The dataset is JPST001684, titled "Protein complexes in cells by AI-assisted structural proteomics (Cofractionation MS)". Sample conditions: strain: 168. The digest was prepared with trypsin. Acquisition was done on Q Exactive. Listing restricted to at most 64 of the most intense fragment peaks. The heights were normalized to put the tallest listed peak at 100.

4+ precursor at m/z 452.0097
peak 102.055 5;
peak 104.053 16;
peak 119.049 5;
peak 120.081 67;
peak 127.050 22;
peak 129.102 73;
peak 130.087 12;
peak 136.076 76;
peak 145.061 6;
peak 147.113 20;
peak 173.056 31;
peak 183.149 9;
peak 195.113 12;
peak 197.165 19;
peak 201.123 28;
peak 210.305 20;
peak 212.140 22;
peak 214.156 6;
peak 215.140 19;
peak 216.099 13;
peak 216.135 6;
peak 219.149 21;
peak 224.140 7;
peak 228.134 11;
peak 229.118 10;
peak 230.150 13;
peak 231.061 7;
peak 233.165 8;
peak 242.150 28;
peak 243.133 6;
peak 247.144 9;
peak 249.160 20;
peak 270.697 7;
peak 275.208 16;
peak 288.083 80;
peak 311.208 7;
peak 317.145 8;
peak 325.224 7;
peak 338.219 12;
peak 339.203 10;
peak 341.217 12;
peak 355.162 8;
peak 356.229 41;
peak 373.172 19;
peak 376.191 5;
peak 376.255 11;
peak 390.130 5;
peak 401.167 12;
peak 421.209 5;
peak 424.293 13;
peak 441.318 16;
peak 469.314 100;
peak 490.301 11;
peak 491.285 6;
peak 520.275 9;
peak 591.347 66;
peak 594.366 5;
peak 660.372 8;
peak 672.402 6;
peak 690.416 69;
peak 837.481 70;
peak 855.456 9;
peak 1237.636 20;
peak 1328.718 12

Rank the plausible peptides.
KVQLVGDDLFVTNTKK [0.99]

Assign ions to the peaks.
120.081 Imm-F
129.102 y1-H2O
130.087 y1-NH3
145.061 internal-GD-CO
147.113 y1
173.056 internal-GD
201.123 internal-VT
212.140 internal-TK-H2O
214.156 internal-QL-CO
216.099 internal-TN
219.149 internal-FV-CO
228.134 internal-VQ
229.118 internal-DL
230.150 internal-TK
231.061 internal-DD
242.150 internal-QL
247.144 internal-FV
275.208 y2
288.083 internal-GDD
317.145 internal-TNT
338.219 b3-H2O
339.203 b3-NH3
341.217 internal-VQL
356.229 b3
376.255 y3
401.167 internal-GDDL
441.318 a4
469.314 b4
490.301 y4
591.347 y5
672.402 y6-H2O
690.416 y6
837.481 y7
855.456 b8
1237.636 y11